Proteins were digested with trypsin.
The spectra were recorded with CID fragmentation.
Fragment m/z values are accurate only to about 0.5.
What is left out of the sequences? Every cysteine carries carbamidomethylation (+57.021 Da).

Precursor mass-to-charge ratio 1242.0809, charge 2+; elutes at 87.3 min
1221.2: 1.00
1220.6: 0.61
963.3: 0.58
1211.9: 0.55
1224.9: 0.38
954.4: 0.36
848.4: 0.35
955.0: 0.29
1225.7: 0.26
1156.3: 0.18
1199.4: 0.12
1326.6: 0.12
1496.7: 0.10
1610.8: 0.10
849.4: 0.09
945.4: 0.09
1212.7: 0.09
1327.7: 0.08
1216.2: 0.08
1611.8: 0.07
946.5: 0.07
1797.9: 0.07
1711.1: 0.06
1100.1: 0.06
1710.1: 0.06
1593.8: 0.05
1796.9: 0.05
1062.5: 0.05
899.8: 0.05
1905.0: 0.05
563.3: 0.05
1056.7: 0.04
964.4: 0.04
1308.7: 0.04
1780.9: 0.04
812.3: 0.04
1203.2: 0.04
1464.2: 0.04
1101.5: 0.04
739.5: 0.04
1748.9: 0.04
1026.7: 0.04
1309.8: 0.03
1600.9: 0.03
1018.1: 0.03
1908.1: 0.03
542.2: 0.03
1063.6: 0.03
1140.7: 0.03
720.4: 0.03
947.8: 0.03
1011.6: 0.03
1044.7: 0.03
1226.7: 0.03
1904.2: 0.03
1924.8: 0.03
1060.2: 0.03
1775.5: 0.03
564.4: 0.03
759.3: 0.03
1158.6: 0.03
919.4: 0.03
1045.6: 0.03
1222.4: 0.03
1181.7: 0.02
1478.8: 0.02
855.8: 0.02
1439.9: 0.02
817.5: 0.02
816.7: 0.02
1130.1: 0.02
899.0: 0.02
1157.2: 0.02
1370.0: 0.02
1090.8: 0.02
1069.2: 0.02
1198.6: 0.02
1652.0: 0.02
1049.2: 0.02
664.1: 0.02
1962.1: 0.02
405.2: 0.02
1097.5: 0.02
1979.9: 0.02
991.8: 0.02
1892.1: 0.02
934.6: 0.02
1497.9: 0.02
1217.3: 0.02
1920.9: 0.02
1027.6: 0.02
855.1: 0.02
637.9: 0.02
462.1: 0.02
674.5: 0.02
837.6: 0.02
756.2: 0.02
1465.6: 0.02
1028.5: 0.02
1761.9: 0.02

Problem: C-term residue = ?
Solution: Lysine (K).

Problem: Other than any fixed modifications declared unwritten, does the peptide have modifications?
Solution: Yes. To report: carbamylation on the N-terminus.

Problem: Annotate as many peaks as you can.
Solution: 405.2: y_3 +EEK, 563.3: y_5 +TG, 848.4: y_7 +RE, 963.3: y_8 +D, 1062.5: y_9 +V, 1326.6: y_11 +TY, 1439.9: y_12 +I, 720.4: y_12²⁺, 1496.7: y_13 +G, 1610.8: y_14 +N, 1796.9: y_16 +SV, 899.0: y_16²⁺, 1049.2: y_19²⁺ +GDQ, 1156.3: y_21²⁺ +IT, 1920.9: b_17, 945.4: y_8-H2O, 1308.7: y_11-H2O, 1478.8: y_13-H2O, 1593.8: y_14-NH3, 849.4: y_7 13C, 964.4: y_8 13C, 1063.6: y_9 13C, 1309.8: y_11-H2O 13C, 1327.7: y_11 13C, 1497.9: y_13 13C, 1611.8: y_14 13C, 1797.9: y_16 13C

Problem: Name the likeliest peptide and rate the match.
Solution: [Carbamyl]-EITGDQSVNGITYVDRETGEEK
How sure: 85%

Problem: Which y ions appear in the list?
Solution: y3, y5, y7, y8, y9, y11, y12, y13, y14, y16, y19 and y21.